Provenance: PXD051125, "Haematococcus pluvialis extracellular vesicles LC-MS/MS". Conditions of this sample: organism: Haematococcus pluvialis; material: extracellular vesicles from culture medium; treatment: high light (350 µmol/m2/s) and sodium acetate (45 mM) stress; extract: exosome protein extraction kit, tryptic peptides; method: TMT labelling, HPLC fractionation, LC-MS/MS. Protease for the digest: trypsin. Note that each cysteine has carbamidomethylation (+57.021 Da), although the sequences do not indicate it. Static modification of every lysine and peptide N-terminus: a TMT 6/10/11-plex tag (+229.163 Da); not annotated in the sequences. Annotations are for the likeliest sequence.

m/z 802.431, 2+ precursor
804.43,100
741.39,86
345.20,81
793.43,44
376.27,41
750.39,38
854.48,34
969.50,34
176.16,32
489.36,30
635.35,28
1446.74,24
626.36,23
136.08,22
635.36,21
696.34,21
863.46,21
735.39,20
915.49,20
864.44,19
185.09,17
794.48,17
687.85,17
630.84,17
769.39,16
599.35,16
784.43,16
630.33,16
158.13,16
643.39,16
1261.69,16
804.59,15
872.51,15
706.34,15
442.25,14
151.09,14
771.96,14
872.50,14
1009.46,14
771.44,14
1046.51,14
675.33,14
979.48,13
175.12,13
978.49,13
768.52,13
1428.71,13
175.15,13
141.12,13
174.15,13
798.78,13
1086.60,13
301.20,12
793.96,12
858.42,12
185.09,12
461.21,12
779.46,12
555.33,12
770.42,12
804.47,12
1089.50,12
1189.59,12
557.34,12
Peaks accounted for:
376.27  y1
635.35  y4
863.46  y6
978.49  y7
630.33  y10++
345.20  b1
442.25  b2
555.33  b3
626.36  b4
741.39  b5
854.48  b6
969.50  b7
793.43  p-H2O++
630.84  y10++ 13C
Peptide candidates:
1. DPLADIDSGDK | confident
Chemical formula: C63[13C]8H116N14[15N]2O25; Share of listed intensity explained: 34%; Bonds covered: 8 of 10; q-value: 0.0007; Source protein: magnesium chelatase (HaLaN_10172, A0A699Z482); Precursor neutral mass: 1602.847 Da